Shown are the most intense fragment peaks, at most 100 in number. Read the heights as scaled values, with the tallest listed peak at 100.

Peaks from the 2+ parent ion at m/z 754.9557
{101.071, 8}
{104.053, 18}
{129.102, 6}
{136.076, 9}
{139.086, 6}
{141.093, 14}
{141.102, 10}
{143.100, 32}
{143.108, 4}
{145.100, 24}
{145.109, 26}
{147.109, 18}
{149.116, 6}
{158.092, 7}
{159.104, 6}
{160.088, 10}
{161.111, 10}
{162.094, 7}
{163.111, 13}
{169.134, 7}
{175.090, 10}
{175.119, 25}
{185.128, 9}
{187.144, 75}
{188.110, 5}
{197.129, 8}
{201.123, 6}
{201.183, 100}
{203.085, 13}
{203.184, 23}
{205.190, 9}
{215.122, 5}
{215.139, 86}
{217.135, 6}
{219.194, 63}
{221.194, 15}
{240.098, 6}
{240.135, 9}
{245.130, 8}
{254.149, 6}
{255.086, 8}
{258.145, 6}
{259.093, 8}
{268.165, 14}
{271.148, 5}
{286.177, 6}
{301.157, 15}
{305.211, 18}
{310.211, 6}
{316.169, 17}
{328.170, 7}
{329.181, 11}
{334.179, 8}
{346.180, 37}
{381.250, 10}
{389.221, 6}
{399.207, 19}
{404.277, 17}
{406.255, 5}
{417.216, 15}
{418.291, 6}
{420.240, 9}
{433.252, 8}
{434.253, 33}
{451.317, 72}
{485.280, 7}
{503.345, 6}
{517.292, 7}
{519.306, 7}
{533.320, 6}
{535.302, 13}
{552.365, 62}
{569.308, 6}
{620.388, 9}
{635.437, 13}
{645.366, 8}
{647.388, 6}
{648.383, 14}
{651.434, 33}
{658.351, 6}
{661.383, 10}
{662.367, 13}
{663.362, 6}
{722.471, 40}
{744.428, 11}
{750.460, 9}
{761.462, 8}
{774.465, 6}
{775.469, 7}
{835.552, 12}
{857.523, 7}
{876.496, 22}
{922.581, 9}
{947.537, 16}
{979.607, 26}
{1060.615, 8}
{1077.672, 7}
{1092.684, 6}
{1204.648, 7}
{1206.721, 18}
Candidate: TLMALGSLAVTK(itraq8) (0.99)
Modifications: an iTRAQ 8-plex tag on K12; Formula: C60[13C]7H121N16[15N]O19S; Mass error: +1.2 ppm; Matched intensity: 39%; Bond coverage: 10 of 11; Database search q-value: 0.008; Source protein: Transgelin (TAGLN, Q01995); Position in protein: 129-140; Organism: Homo sapiens; Residues the ladder does not order: T1-L2
Peaks accounted for:
104.053 → imm. M
187.144 → a2
197.129 → b2-H2O
215.139 → b2
240.135 → internal LGS-H2O
258.145 → internal LGS
305.211 → tag ion
316.169 → internal LMA
328.170 → b3-H2O
329.181 → internal ALGS
346.180 → b3
389.221 → a4
399.207 → b4-H2O
417.216 → b4
451.317 → y1
552.365 → y2
569.308 → b6-H2O
651.434 → y3
722.471 → y4
835.552 → y5
922.581 → y6
979.607 → y7
1092.684 → y8

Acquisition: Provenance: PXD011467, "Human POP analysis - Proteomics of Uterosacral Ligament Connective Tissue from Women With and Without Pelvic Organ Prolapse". Material from Homo sapiens was analysed. Protein cleavage by trypsin. The mass spectrometer was Q Exactive.